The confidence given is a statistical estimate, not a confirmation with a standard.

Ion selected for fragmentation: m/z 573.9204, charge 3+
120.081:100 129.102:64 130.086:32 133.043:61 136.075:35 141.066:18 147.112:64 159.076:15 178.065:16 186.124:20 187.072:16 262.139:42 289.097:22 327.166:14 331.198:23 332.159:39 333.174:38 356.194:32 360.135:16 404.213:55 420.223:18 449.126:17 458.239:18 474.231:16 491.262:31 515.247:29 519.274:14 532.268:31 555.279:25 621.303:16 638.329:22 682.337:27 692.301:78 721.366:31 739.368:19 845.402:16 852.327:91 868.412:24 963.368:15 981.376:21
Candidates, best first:
1. [Carbamidomethyl]-YKAAFTEC[Carbamidomethyl]C[Carbamidomethyl]QAADK (toss-up)
2. YK[Carbamidomethyl]AAFTEC[Carbamidomethyl]C[Carbamidomethyl]QAADK (long shot)
Measured neutral mass: 1718.739 Da
What each peak is for the first candidate: 120.081 is imm. F, 129.102 is y1-H2O, 130.086 is y1-NH3, 133.043 is imm. C(cam), 136.075 is imm. Y, 147.112 is y1, 159.076 is AD-CO internal, 187.072 is AD internal, 262.139 is y2, 289.097 is C[Carbamidomethyl]Q internal, 332.159 is b2-NH3, 333.174 is y3, 360.135 is C[Carbamidomethyl]QA internal, 404.213 is y4, 420.223 is b3, 449.126 is C[Carbamidomethyl]C[Carbamidomethyl]Q internal, 474.231 is b4-NH3, 491.262 is b4, 515.247 is y5-NH3, 532.268 is y5, 621.303 is b5-NH3, 638.329 is b5, 692.301 is y6, 721.366 is b6-H2O, 739.368 is b6, 852.327 is y7, 868.412 is b7, 963.368 is y8-H2O, 981.376 is y8

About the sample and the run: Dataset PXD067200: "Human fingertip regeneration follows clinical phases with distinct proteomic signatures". Organism: Homo sapiens. Sample details: material: wound fluid; clinical group: fingertip amputation wound; treatment: silicone finger cap. Proteins were digested with trypsin. Instrument | Q Exactive HF.